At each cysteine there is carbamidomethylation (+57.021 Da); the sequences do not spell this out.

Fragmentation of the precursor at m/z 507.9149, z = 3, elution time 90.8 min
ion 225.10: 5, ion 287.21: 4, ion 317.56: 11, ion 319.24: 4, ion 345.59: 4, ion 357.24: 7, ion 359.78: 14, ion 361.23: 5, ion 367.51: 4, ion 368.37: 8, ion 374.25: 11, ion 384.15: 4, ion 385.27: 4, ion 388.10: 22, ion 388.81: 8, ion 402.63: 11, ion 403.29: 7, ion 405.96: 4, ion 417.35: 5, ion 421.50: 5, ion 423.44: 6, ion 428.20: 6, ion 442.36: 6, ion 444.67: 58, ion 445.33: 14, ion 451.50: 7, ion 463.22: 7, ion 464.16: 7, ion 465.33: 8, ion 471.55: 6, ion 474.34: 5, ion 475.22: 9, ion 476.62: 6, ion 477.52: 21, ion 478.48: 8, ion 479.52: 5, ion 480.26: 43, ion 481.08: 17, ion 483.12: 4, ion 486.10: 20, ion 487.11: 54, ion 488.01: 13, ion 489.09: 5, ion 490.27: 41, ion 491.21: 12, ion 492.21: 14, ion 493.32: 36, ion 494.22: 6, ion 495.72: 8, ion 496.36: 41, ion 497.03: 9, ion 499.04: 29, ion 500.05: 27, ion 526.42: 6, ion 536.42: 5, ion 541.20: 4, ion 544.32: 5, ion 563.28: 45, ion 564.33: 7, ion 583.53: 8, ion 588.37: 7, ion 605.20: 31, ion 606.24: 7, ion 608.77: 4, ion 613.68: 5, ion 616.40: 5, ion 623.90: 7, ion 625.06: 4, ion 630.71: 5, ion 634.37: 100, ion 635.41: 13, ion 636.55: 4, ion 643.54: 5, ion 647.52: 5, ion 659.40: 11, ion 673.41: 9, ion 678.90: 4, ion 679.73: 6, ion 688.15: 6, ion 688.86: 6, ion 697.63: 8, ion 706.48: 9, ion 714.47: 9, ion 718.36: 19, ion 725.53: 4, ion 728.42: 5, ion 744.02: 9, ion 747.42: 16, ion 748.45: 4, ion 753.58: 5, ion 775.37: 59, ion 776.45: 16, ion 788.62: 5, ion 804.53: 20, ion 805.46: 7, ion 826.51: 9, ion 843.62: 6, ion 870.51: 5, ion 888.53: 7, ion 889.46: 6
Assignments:
y4: 492.21
y5: 563.28
y6: 634.37
y6 2+: 317.56
y7: 747.42
y7 2+: 374.25
y8: 804.53
y8 2+: 402.63
b4: 605.20
b5: 718.36
b5 2+: 359.78
b6: 775.37
b6 2+: 388.10
b7: 888.53
b7 2+: 444.67
b8 2+: 480.26
y4-NH3: 475.22
a3: 463.22
b4 isotope: 606.24
y6 isotope: 635.41
y7 isotope: 748.45
b6 isotope: 776.45
y8 isotope: 805.46
Ranking:
  [Carbamyl]-HYFNIGIAADTEK | fair, 80%
Neutral mass: 1520.723 Da

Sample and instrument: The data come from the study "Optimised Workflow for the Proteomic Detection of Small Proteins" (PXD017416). Origin (species): Bacillus subtilis subsp. subtilis str. 168. Sample details: strain: 168 trp+; material: cells; extract: Lys-C digest; method: LTQ Orbitrap Elite, CID. Ion dissociation was performed by CID. Fragments were measured at unit resolution, so match them within 0.5 m/z.